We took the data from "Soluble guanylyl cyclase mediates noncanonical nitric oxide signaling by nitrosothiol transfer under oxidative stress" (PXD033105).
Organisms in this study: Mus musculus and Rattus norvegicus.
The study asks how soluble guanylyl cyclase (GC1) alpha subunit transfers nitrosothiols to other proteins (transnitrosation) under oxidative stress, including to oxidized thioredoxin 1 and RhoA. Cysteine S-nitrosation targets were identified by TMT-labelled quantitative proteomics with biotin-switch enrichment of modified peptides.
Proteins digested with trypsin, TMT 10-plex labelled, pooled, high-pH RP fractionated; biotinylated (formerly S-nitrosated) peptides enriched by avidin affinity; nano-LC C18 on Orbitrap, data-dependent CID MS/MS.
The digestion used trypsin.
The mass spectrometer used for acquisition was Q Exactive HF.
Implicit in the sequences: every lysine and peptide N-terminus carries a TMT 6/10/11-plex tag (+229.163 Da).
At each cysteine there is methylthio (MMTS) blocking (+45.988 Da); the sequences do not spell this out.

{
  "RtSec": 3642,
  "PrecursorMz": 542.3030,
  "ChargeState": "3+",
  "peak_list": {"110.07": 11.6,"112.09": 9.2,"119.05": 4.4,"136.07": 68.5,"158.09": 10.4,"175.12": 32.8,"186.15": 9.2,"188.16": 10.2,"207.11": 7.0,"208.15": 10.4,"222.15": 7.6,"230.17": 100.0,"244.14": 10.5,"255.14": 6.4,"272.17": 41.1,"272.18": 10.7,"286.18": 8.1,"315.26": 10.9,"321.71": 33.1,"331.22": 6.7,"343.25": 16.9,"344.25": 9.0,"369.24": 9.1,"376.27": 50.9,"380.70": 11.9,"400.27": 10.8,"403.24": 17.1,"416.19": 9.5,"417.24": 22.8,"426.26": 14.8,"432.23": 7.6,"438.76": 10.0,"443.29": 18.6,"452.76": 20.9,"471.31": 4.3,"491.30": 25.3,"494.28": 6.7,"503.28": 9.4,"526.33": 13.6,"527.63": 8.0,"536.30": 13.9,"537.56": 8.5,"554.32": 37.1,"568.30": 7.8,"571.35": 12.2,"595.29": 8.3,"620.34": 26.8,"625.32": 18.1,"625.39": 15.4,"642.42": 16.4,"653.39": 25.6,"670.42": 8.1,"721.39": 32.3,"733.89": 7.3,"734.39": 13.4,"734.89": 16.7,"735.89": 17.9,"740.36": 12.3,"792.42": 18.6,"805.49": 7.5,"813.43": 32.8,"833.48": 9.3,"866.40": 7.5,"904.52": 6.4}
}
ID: RGQVYATEDK (0.99)
Modified residues: only the fixed ones
Mass error: -7.0 ppm
Intensity explained: 55%
Backbone bonds with an ion: 8 of 9
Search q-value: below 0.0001
Order not fixed by the main ion series: R1-G2
Fragment ions:
immonium R-NH3	112.09
immonium Y	136.07
b2²⁺	222.15
cleaved tag	230.17
b3²⁺	286.18
y1	376.27
b5²⁺	417.24
b2-NH3	426.26
b2	443.29
b6²⁺	452.76
y2	491.30
b7-H2O²⁺	494.28
b7²⁺	503.28
prec-H2O³⁺	536.30
b3-NH3	554.32
b3	571.35
y3	620.34
b9²⁺	625.32
a4	642.42
b4-NH3	653.39
b4	670.42
y4	721.39
y5	792.42
a5	805.49
b5	833.48
b6	904.52